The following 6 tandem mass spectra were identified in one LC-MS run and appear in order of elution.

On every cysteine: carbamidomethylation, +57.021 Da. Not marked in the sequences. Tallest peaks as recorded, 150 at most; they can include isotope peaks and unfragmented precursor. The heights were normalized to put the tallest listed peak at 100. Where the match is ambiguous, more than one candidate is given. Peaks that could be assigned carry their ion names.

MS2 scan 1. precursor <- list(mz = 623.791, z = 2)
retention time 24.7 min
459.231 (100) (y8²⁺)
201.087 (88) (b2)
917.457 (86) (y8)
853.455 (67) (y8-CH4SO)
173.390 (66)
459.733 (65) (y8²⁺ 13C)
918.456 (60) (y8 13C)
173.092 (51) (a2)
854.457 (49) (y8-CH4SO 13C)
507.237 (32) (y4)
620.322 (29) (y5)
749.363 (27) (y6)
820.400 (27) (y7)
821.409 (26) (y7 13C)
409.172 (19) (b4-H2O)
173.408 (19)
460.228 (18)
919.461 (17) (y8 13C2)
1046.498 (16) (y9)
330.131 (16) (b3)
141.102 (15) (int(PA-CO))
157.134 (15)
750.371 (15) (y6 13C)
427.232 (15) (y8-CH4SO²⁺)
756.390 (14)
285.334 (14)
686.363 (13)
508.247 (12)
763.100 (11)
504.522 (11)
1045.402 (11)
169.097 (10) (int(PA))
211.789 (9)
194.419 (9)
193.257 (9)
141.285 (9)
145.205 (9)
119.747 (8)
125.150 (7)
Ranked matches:
  AEEPAELNAM[Oxidation]R (99%)

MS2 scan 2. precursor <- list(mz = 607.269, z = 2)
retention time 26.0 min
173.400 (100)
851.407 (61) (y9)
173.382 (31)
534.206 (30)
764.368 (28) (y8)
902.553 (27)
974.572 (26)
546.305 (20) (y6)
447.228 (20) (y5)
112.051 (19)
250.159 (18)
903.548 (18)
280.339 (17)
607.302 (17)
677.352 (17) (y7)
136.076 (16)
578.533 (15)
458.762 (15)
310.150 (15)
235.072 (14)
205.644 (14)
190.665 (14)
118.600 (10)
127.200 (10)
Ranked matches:
  GSSMSSMVSAGGR (90%)

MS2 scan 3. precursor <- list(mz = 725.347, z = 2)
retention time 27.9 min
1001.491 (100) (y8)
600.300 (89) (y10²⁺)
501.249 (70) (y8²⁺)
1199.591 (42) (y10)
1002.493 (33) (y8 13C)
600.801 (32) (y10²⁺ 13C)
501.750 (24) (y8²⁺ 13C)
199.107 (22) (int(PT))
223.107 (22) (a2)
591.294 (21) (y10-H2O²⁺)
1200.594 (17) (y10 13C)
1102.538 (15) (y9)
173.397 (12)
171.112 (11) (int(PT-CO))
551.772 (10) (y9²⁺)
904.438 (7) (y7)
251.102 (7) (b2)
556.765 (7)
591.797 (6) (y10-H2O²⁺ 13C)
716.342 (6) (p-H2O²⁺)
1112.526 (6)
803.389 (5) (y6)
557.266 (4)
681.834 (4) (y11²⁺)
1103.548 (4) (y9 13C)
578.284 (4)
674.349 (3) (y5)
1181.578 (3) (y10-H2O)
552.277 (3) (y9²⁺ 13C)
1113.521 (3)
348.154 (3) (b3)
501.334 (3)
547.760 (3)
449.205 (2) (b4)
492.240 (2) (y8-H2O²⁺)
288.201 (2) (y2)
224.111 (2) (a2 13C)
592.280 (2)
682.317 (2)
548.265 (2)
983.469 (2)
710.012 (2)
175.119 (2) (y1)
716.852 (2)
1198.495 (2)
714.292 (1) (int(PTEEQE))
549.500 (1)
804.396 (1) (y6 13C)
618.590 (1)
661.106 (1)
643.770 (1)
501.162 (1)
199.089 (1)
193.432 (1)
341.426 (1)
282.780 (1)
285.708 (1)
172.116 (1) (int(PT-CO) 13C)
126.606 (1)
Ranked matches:
  SYPTPTEEQELR (99%)

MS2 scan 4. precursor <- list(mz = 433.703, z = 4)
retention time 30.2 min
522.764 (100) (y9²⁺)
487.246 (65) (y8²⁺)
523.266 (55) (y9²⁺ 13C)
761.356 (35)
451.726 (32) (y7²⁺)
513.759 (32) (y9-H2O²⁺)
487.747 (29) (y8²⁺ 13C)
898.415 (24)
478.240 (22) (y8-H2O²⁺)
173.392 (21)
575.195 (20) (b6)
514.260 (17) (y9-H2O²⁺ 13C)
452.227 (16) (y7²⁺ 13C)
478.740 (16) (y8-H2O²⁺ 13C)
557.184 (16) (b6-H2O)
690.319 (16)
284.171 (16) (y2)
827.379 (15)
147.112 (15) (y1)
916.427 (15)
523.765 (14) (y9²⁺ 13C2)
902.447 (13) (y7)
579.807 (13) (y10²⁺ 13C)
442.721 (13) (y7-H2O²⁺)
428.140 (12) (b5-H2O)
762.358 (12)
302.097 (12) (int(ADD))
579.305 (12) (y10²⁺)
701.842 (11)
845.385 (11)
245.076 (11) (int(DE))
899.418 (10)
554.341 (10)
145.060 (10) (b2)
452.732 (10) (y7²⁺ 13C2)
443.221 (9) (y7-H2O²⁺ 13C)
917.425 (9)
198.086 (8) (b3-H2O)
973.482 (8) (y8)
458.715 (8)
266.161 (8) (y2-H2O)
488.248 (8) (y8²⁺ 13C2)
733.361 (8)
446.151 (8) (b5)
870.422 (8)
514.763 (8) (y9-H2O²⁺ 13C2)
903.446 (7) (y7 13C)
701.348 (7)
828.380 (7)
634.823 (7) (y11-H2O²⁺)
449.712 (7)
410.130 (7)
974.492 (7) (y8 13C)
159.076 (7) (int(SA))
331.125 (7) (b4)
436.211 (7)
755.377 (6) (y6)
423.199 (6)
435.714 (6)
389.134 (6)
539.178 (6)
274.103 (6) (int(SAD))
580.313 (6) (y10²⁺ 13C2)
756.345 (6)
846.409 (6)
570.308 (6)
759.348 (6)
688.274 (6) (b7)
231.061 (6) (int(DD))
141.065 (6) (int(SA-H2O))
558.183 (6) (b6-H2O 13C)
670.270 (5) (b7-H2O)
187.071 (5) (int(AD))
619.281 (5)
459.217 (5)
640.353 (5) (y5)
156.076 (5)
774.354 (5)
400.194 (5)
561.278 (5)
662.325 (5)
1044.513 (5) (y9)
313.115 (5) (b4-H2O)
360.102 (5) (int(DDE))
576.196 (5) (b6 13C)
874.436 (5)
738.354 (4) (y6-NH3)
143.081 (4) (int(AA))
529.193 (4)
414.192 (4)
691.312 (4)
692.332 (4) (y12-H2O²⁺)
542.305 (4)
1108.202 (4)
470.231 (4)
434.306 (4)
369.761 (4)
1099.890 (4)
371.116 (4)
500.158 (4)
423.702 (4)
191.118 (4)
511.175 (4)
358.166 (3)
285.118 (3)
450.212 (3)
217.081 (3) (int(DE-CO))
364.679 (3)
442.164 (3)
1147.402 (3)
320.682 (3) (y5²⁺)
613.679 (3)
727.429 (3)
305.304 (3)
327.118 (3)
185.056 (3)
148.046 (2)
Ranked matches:
  GSADDELAAFDRAEHK (99%)

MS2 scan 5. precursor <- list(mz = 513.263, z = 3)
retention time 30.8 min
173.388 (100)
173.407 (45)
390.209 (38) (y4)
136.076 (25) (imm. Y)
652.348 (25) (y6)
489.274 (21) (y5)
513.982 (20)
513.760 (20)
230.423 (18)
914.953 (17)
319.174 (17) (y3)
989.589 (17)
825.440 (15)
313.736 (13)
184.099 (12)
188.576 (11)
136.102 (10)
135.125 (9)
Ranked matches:
  GHFVSVSTAYVAGSR (90%)

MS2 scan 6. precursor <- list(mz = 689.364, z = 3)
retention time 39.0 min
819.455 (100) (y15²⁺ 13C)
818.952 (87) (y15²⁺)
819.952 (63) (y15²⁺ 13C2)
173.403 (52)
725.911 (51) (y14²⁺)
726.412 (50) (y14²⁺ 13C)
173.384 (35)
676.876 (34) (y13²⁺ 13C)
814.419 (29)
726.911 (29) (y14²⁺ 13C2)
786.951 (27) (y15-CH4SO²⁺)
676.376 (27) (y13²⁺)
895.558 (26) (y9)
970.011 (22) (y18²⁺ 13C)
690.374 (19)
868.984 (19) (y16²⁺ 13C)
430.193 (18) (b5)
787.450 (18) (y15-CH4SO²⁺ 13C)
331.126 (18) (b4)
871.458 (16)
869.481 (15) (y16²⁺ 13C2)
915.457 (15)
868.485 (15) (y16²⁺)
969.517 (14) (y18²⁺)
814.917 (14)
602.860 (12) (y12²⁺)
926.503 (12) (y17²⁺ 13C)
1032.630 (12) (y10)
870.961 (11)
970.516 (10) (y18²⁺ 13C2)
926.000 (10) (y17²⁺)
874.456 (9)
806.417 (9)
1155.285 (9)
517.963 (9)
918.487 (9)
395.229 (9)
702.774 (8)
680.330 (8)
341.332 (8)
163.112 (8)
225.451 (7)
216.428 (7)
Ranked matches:
  GASDVWVM[Oxidation]ATHPILSGPAIK (90%)

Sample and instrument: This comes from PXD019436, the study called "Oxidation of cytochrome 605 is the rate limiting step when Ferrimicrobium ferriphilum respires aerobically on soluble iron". This sample is of Ferrimicrobium acidiphilum DSM 19497 origin. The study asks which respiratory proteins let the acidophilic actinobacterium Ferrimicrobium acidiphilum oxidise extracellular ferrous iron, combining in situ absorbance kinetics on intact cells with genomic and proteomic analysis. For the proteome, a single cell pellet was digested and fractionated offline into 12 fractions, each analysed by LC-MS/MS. For digestion, trypsin was used. Fragmentation was carried out by HCD, with Orbitrap Fusion as the instrument.